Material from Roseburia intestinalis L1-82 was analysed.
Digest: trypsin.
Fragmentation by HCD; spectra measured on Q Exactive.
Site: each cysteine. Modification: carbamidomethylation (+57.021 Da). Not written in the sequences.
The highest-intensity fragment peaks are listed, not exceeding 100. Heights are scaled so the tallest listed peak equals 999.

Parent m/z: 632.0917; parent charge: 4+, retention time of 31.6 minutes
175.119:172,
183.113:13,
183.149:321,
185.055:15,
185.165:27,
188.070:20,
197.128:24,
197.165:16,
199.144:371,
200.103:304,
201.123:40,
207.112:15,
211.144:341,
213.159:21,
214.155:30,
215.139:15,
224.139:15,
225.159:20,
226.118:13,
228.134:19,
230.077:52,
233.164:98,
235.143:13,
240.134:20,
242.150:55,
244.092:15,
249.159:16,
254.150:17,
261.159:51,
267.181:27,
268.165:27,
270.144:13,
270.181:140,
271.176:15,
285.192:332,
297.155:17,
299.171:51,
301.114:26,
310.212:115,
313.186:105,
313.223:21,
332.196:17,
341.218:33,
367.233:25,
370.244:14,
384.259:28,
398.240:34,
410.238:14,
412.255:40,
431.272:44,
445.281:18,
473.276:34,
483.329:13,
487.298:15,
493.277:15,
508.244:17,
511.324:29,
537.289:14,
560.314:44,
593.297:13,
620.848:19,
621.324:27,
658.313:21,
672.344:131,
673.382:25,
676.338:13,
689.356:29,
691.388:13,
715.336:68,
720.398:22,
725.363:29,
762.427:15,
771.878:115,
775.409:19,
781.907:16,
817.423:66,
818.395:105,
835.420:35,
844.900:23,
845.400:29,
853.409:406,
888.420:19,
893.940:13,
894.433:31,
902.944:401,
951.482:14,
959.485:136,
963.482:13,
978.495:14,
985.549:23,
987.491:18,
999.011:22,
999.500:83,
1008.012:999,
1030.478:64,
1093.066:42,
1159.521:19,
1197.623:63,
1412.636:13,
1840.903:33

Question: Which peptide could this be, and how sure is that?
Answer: VVAAGIPLVYINREPDEEEQKR (confidence 0.99)

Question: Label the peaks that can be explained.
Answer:
ion	m/z
y16++	1008.012
y13++	853.409
y14++	902.944
b2	199.144
internal IP	211.144
internal IP-CO	183.149
internal AAG	200.103
y1	175.119
b3	270.181
y15++	959.485
y16+++	672.344
internal PLV	310.212
y12++	771.878
y6	818.395
internal AAGI	313.186
y16-NH3++	999.500
y11++	715.336
y8	1030.478
internal VAA	242.150
internal VAAG	299.171
y4	560.314
y3	431.272
y18++	1093.066
b5	398.240
internal PLVY	473.276
b4	341.218
y14-NH3++	894.433
b6	511.324
y13-NH3++ isotope	845.400
y5	689.356
internal GIP	268.165
internal LV-CO	185.165
y13-NH3++	844.900
y16-H2O++	999.011
y10++	658.313
internal LV	213.159
a4	313.223
y9	1159.521
internal IN	228.134
a5	370.244
a6	483.329
y11-NH3	1412.636
y14-H2O++	893.940

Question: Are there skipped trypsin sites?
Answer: 2, namely after R13 and K21.

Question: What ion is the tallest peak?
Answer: The signal at m/z 1008.012 corresponds to y16++, namely the last 16 residues (PLVYINREPDEEEQKR), charge 2+.

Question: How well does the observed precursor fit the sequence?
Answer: Referenced to the computed m/z of 632.0894, the error is +3.6 ppm.

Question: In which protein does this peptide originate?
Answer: D-galactose/methyl-galactoside binding periplasmic protein MglB (mglB_1, C7G6J4), residues 157 to 178.